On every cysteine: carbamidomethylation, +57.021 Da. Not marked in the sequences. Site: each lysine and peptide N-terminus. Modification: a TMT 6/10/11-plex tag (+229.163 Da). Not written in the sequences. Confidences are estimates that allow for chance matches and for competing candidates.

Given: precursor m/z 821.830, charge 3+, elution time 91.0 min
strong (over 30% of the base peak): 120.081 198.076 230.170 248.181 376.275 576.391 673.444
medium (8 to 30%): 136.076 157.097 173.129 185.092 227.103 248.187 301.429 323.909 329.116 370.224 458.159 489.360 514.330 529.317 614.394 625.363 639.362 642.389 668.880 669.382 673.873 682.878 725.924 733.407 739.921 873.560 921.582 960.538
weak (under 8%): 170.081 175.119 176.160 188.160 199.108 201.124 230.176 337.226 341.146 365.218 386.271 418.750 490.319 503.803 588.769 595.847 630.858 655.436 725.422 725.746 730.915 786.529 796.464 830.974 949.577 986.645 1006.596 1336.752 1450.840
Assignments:
- 376.275: y1 +K
- 489.360: y2 +L
- 576.391: y3 +S
- 673.444: y4 +P
- 337.226: y4^2
- 786.529: y5 +L
- 873.560: y6 +S
- 986.645: y7 +L
- 386.271: b1 +R
- 514.330: b2 +Q
- 642.389: b3 +Q
- 370.224: b4^2 +P
- 418.750: b5^2 +P
- 949.577: b6 +L
- 1006.596: b7 +G
- 503.803: b7^2
- 595.847: b9^2 +PS
- 639.362: b10^2 +S
- 682.878: b11^2 +S
- 655.436: y4-H2O
- 625.363: b3-NH3
- 673.873: b11-H2O^2
- 614.394: a3
- 921.582: a6
- 157.097: internal PS-CO
- 173.129: internal SL-CO
- 185.092: internal PS
- 201.124: internal SL
- 365.218: internal PPLG
- 230.170: cleaved tag
Proposed peptide: RQQPPLGPSSSLLSLPSLK
Confidence: 0.99
Modifications: only the fixed ones | Calculated monoisotopic mass: 2462.4626 Da | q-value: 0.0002 | From protein: TBC1 domain family member 10B (Tbc1d10b, Q8BHL3) | Organism: Mus musculus | Measured neutral mass: 2462.468 Da

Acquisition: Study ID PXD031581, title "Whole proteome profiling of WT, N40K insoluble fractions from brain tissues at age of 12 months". Species: Mus musculus. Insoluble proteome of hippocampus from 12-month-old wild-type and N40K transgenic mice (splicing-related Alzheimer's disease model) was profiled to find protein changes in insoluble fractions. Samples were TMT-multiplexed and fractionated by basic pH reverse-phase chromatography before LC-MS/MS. Experimental condition: run type: fraction series; material: hippocampus; time: 12 months of age; extract: RIPA-insoluble fraction (8 M urea, 2% SDS); tmt mix: wild type and N40K transgenic; fraction: 30. Enzymatic digestion was performed using trypsin. Mass spectrometer Q Exactive HF, fragmentation HCD.